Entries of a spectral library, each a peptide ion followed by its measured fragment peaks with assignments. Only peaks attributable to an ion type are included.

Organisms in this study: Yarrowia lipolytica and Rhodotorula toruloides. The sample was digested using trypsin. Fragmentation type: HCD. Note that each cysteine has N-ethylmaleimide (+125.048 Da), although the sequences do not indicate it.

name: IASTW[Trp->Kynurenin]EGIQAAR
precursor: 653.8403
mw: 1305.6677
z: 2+
m/e,I(rel),annotation
143.081,3,AA internal
157.133,35,a2
158.092,10,y1-NH3
159.076,3,AS internal
161.091,4,ST-CO internal
171.075,6,ST-H2O internal
175.118,12,y1
185.128,47,b2
189.086,10,ST internal
244.164,33,a3
246.155,9,y2
254.148,5,b3-H2O
272.159,14,b3
274.117,2,TW[Trp->Kynurenin]-H2O internal
292.129,7,TW[Trp->Kynurenin] internal
299.171,8,GIQ internal
317.192,16,y3
345.214,2,a4
355.196,13,b4-H2O
361.149,4,STW[Trp->Kynurenin]-H2O internal
373.208,3,b4
379.161,4,STW[Trp->Kynurenin] internal
428.225,3,y4-NH3
445.251,28,y4
467.740,9,y8++
508.203,4,STW[Trp->Kynurenin]E internal
509.258,6,y9-H2O++
518.265,3,y9++
545.271,2,b5-H2O
552.772,12,y10-H2O++
558.335,12,y5
561.780,6,y10++
563.279,4,b5
588.292,5,y11-H2O++
597.301,2,y11++
615.356,91,y6
644.834,20,parent-H2O++
692.324,4,b6
726.388,5,y7-H2O
744.399,81,y7
749.344,3,b7
917.446,10,y8-NH3
934.472,71,y8
1035.519,45,y9
1104.544,7,y10-H2O
1122.551,100,y10
1193.587,36,y11
//
Confidence: 0.90

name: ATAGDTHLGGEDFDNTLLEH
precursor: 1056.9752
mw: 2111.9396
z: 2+
m/e,I(rel),annotation
110.070,32,immonium H
156.075,100,y1
239.112,7,TH internal
267.107,29,y2-H2O
285.118,38,y2
398.202,28,y3
511.285,11,y4
517.224,5,b6
626.288,18,a7
636.269,12,b7-H2O
654.284,34,b7
726.376,20,y6
739.372,17,a8
749.358,9,b8-H2O
767.366,42,b8
792.832,16,b16-H2O++
793.316,6,b16-NH3++
798.866,21,y14++
801.838,21,b16++
824.386,9,b9
840.383,9,y15-H2O++
849.387,47,y15++
858.385,8,b17++
906.906,7,y16++
935.409,8,y17++
970.435,5,b19-H2O++
970.933,12,y18++
971.451,5,y8-NH3
988.470,12,y8
1010.451,9,b11
1021.448,5,y19++
1047.970,77,parent-H2O++
1103.504,11,y9
1125.481,25,b12
1215.505,4,y10-NH3
1272.540,12,b13
1289.562,15,y11
1329.558,7,y12-NH3
1346.583,70,y12
1369.543,5,b14-H2O
1387.574,25,b14
1459.669,28,y13
1501.618,6,b15
1584.667,5,b16-H2O
1596.733,7,y14
1602.671,9,b16
1697.756,9,y15
1715.747,16,b17
1828.827,20,b18
1957.880,29,b19
//
Confidence: 0.99

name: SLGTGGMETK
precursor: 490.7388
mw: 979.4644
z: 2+
m/e,I(rel),annotation
129.102,6,y1-H2O
130.085,2,y1-NH3
147.113,4,y1
173.128,100,a2
201.124,22,b2
248.161,8,y2
258.146,5,b3
381.678,8,y8-H2O++
438.217,4,y9-H2O++
481.734,9,parent-H2O++
565.258,3,y5
622.288,19,y6
723.341,12,y7
762.347,19,y8-H2O
780.359,96,y8
//
Confidence: 0.99

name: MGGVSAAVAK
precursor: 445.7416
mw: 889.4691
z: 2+
m/e,I(rel),annotation
129.101,11,y1-H2O
130.086,3,y1-NH3
141.065,1,SA-H2O internal
143.117,26,AV-CO internal
147.112,6,y1
159.076,2,SA internal
161.073,6,a2
171.112,8,AV internal
189.068,22,b2
200.139,2,y2-H2O
201.123,8,y2-NH3
212.103,1,SAA-H2O internal
214.118,2,GGV internal
218.149,13,y2
230.113,6,SAA internal
246.090,24,b3
301.149,2,GGVS internal
315.165,1,GVSA internal
317.164,15,a4
317.217,10,y3
329.181,6,VSAA internal
345.158,3,b4
388.256,7,y4
437.228,4,parent-NH3++
459.292,8,y5
546.325,49,y6
645.393,7,y7
702.415,33,y8
741.415,2,y9-H2O
759.436,100,y9
//
Confidence: 0.99

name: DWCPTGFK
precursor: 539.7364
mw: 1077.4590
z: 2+
m/e,I(rel),annotation
120.080,8,immonium F
129.102,6,y1-H2O
130.085,2,y1-NH3
147.112,4,y1
159.091,2,immonium W
274.119,60,a2
284.103,17,b2-H2O
294.181,2,y2
302.114,36,b2
351.204,7,y3
380.178,2,y6-H2O++
389.185,3,y6++
403.198,3,PTGF internal
434.243,2,y4-H2O
452.253,6,y4
473.712,4,y7-NH3++
482.223,1,y7++
502.176,2,a3
530.172,4,b3
530.739,2,parent-H2O++
531.299,5,y5-H2O
549.307,65,y5
759.356,5,y6-H2O
777.367,100,y6
//
Confidence: 0.99